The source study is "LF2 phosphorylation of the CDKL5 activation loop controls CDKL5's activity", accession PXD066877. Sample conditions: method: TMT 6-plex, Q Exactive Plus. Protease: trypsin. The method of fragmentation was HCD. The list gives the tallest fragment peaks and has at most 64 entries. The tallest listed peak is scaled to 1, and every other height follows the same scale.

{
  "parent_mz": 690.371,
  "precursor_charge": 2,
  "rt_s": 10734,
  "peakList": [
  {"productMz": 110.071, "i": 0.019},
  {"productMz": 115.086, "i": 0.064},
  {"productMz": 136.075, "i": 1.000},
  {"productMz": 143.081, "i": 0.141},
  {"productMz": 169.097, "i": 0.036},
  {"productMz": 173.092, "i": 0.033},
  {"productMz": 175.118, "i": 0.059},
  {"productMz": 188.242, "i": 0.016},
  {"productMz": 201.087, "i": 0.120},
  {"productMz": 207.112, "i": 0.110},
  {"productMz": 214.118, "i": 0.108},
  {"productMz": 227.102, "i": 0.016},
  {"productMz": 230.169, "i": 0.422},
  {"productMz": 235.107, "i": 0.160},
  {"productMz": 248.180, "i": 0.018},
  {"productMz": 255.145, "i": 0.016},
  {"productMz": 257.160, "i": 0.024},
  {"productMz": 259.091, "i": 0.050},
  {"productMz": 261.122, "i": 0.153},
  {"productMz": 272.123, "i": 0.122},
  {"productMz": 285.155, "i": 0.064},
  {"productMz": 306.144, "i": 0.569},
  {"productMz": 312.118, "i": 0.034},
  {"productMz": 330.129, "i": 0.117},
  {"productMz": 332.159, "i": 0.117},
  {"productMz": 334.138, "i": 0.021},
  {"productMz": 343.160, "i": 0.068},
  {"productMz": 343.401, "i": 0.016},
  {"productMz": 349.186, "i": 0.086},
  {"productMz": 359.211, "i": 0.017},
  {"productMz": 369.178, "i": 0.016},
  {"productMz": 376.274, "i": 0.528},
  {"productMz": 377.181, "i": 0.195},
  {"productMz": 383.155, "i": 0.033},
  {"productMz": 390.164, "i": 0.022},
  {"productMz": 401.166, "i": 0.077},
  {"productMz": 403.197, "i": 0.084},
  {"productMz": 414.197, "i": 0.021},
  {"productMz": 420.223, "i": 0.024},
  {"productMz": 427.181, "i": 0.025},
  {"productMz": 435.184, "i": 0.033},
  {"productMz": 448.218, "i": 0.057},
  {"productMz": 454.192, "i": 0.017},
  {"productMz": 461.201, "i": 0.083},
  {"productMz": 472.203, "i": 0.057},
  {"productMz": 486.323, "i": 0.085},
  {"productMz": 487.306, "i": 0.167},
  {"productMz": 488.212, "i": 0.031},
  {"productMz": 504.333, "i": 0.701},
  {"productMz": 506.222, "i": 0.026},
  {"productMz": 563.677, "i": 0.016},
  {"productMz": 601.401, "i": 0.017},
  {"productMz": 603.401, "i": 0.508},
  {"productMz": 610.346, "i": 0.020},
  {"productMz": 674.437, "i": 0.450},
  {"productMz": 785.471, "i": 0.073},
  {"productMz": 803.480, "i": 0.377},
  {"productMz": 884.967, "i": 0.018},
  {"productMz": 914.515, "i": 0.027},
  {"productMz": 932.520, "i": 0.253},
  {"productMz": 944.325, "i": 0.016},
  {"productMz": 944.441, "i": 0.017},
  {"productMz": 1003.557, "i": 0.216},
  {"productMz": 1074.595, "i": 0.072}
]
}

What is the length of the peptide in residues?
Residue count: 11.

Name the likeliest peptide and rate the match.
AAYAAEEAVQK(tmt) (almost certain)

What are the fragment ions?
* 115.086 = a2
* 136.075 = immonium Y
* 143.081 = b2
* 173.092 = internal AE-CO
* 201.087 = internal AE
* 207.112 = internal AY-CO
* 230.169 = intact tag
* 235.107 = internal AY
* 259.091 = internal EE
* 272.123 = internal AAE
* 306.144 = b3
* 312.118 = internal AEE-H2O
* 330.129 = internal AEE
* 349.186 = a4
* 376.274 = y1
* 377.181 = b4
* 401.166 = internal AAEE
* 420.223 = a5
* 435.184 = internal YAAE
* 448.218 = b5
* 486.323 = y2-H2O
* 487.306 = y2-NH3
* 504.333 = y2
* 603.401 = y3
* 674.437 = y4
* 785.471 = y5-H2O
* 803.480 = y5
* 914.515 = y6-H2O
* 932.520 = y6
* 1003.557 = y7
* 1074.595 = y8

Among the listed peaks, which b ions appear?
b2, b3, b4 and b5.

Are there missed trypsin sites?
There are none.